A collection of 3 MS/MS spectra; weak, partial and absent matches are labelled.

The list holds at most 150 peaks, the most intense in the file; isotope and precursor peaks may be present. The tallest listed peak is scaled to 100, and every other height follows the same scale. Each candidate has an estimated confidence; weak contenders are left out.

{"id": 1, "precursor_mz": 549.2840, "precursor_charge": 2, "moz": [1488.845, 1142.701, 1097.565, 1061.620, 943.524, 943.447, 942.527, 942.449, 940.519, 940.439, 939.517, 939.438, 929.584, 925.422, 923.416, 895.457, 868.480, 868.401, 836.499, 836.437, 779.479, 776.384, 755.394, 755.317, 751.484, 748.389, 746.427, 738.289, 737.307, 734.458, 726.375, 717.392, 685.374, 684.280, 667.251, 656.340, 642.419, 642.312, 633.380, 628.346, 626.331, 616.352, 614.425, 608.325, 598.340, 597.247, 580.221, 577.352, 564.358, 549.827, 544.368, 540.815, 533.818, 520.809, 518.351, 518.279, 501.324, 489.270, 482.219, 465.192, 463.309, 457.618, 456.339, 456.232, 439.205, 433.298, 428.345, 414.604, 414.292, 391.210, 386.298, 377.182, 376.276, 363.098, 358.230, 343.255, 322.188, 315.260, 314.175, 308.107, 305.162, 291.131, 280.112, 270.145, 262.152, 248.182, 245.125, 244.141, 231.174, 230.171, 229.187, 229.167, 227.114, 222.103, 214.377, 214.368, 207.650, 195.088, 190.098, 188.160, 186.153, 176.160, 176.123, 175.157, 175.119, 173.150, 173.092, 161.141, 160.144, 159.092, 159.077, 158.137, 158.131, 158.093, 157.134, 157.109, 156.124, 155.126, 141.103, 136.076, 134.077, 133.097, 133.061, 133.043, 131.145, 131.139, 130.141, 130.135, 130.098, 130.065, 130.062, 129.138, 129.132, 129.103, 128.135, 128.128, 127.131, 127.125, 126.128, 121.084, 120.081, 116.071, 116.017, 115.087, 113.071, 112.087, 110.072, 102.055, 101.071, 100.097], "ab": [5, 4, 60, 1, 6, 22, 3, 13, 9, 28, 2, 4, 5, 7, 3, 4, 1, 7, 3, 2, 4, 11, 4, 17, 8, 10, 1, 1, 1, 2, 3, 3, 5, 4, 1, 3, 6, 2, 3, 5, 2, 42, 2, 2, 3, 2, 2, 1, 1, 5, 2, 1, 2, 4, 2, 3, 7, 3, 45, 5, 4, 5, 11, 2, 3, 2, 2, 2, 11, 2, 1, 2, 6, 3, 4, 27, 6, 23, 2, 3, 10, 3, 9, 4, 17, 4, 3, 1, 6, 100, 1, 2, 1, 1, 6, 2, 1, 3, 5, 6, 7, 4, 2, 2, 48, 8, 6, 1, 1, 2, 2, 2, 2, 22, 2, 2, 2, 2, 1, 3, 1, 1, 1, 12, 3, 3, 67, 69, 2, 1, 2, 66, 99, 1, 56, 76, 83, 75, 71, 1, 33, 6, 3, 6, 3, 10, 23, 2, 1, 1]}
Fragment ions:
175.119	y1
322.188	y2
482.219	y3
597.247	y4
684.280	y5
755.317	y6
343.255	b1
414.292	b2
501.324	b3
616.352	b4
776.384	b5
157.109	y1-H2O
158.093	y1-NH3
305.162	y2-NH3
465.192	y3-NH3
580.221	y4-NH3
667.251	y5-NH3
737.307	y6-H2O
738.289	y6-NH3
598.340	b4-H2O
315.260	a1
386.298	a2
748.389	a5
1097.565	precursor
363.098	internal-SDC(+57.02)
112.087	R-NH3 immonium
120.081	F immonium
133.043	C(cam) immonium
230.171	whole tag
126.128	reporter
127.125	reporter
127.131	reporter
128.128	reporter
128.135	reporter
129.132	reporter
129.138	reporter
130.135	reporter
130.141	reporter
131.139	reporter
131.145	reporter
121.084	F immonium 13C
176.123	y1 13C
231.174	whole tag 13C
Call: (+229.16)-IASDC(+57.02)FR (favoured, 80%); none of these (outside chance, 20%)

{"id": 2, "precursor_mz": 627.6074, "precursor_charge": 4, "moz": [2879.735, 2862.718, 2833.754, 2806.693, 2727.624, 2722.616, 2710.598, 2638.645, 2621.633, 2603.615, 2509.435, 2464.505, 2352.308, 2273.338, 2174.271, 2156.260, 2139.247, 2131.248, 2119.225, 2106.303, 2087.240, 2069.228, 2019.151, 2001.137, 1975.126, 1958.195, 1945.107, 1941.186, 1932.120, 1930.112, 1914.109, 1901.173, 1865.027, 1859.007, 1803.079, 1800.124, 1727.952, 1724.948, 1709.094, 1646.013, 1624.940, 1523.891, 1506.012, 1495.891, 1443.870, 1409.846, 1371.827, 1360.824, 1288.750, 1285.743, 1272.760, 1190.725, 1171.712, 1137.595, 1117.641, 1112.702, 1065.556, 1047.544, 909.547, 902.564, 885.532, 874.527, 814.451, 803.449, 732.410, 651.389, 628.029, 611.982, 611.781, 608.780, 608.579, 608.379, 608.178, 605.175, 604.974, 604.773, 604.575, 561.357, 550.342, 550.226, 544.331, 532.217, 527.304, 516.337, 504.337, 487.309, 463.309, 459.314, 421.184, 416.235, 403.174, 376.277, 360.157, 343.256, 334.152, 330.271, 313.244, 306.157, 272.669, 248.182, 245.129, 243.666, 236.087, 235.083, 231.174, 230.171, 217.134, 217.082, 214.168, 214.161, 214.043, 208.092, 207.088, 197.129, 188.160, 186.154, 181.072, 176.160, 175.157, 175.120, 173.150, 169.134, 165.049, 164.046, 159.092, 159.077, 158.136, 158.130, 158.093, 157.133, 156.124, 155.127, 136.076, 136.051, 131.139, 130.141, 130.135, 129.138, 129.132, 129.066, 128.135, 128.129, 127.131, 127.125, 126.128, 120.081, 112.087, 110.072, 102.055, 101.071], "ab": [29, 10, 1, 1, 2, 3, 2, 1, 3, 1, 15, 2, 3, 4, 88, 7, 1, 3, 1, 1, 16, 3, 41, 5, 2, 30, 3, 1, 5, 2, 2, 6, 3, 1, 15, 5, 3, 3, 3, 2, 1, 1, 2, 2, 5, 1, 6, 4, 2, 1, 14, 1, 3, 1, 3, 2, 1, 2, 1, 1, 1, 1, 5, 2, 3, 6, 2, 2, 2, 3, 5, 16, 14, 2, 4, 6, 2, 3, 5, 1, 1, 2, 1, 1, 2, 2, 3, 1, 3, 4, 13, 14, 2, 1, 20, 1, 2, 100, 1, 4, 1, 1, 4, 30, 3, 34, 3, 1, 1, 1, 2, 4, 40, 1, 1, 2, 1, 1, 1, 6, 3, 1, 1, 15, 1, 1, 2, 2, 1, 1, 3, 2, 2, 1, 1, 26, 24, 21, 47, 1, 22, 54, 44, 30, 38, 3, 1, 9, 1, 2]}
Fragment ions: no ion series assigned
Call: no peptide assigned

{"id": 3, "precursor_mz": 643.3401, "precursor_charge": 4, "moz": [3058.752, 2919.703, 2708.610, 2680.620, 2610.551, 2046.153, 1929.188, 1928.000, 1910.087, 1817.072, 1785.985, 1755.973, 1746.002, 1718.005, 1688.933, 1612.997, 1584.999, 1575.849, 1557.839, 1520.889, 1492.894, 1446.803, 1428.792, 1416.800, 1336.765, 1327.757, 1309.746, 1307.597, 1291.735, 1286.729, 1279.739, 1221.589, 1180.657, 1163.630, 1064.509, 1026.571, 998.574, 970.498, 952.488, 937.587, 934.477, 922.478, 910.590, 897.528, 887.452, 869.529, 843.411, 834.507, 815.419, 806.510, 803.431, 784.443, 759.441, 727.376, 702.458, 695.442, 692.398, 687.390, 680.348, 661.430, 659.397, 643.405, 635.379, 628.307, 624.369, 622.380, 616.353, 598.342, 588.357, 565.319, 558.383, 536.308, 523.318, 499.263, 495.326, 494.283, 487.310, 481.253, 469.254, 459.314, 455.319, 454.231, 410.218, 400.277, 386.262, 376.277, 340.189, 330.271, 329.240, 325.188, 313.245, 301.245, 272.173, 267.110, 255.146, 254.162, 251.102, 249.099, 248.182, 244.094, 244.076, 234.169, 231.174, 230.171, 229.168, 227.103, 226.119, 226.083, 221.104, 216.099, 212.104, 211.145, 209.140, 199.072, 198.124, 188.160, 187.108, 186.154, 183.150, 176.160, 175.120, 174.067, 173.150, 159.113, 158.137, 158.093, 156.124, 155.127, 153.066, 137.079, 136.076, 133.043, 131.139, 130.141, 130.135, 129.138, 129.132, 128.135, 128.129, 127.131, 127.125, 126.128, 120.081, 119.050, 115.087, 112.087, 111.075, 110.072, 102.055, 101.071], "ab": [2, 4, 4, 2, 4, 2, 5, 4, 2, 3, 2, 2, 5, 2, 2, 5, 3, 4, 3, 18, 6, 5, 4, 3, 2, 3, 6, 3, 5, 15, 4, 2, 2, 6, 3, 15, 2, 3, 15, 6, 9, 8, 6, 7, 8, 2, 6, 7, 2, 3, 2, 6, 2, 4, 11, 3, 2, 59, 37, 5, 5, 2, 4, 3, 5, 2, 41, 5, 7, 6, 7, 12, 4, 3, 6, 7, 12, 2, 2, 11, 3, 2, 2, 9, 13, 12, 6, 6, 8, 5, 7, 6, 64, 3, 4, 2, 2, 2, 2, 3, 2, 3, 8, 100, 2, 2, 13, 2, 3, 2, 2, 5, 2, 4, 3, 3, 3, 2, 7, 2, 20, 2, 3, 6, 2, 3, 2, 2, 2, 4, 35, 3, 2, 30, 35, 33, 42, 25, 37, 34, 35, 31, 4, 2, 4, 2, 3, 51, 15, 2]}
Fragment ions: no ion series assigned
Call: no peptide assigned

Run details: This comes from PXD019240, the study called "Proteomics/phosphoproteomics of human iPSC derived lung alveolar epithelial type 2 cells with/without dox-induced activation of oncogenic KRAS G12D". The origin of the sample is Homo sapiens. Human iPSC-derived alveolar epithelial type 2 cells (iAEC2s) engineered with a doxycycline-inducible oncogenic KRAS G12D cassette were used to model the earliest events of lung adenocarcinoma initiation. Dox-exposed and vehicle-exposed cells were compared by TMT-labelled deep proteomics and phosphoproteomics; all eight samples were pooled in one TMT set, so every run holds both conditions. The proteins were cleaved with trypsin. Spectra were acquired on Q Exactive HF-X. The peak lists were processed by MaxQuant, which moves fragments of known charge to their 1+ m/z.